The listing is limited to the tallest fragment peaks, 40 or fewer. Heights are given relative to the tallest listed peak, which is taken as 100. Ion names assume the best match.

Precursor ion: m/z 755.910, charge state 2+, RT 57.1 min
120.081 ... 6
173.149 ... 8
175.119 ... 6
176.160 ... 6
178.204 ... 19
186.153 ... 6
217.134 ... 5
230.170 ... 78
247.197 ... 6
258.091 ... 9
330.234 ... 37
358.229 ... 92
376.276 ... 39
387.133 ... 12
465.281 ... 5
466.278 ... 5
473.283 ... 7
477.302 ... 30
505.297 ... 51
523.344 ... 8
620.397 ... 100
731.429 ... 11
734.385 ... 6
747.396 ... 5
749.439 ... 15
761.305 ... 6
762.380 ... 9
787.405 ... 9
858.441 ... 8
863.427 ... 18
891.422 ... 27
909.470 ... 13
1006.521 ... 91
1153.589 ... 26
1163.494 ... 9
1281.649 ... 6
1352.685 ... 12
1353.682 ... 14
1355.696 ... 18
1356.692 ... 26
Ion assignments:
376.276 y1
523.344 y2
620.397 y3
749.439 y4
909.470 y5
1006.521 y6
1153.589 y7
358.229 b1
505.297 b2
762.380 b4
891.422 b5
731.429 y4-H2O
330.234 a1
477.302 a2
734.385 a4
863.427 a5
747.396 p-NH3 2+
258.091 internal-PC[+57.0215]
387.133 internal-PC[+57.0215]E
120.081 immonium F
230.170 tag ion
Match: [+229.1629]-QFPC[+57.0215]EPFK[+229.1629] (prob. 99%)
Modified residues: a TMT 6/10/11-plex tag on the N-terminus, carbamidomethylation on C4 and a TMT 6/10/11-plex tag on K8
Monoisotopic mass: 1509.8056 Da
Cleavages seen: 7 of 7
Protein: Aspartate--tRNA ligase, cytoplasmic (Dars1, Q922B2)
Stretches of unproven order: none

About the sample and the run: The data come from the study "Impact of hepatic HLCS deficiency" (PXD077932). The sample was prepared from Mus musculus. Sample conditions: run type: fraction series; material: liver; genotype: Hlcs floxed; time: 24 h fasted; tmt mix: eGFP-injected control and iCre-injected Hlcs liver knockout; fraction: 7. Digestion of the proteins employed trypsin. The instrument was Orbitrap Fusion Lumos, and the fragmentation method was HCD.